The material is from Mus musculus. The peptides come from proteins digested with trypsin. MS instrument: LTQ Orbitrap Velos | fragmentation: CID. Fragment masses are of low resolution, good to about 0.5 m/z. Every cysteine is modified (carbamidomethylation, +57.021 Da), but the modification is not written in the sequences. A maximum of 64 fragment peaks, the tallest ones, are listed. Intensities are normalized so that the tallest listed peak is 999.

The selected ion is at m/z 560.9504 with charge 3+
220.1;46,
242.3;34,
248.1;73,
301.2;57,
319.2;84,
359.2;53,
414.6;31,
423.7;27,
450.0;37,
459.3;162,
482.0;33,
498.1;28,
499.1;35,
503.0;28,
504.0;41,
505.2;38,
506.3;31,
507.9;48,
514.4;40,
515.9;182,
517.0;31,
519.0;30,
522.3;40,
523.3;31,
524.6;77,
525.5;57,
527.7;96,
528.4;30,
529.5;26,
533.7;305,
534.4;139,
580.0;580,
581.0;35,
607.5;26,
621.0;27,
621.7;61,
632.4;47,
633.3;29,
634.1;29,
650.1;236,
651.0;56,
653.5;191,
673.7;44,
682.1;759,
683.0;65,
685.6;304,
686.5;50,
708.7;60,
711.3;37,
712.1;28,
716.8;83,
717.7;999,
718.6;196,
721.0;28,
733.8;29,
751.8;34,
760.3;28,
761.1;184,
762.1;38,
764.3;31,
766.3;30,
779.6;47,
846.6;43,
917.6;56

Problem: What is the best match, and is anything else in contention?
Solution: {"CSAGM(ox)GALAQR(+10)PGGVSK(+8)": "99%"}

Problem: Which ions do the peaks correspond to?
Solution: 717.7 -> y15++; 682.1 -> y14++; 580.0 -> y12++; 653.5 -> y13++; 761.1 -> y16++; 515.9 -> y10++; 459.3 -> y9++; 534.4 -> y6-H2O; 319.2 -> b3; 248.1 -> b2; 917.6 -> y9; 220.1 -> a2; 846.6 -> y8; 242.3 -> y2; 764.3 -> b8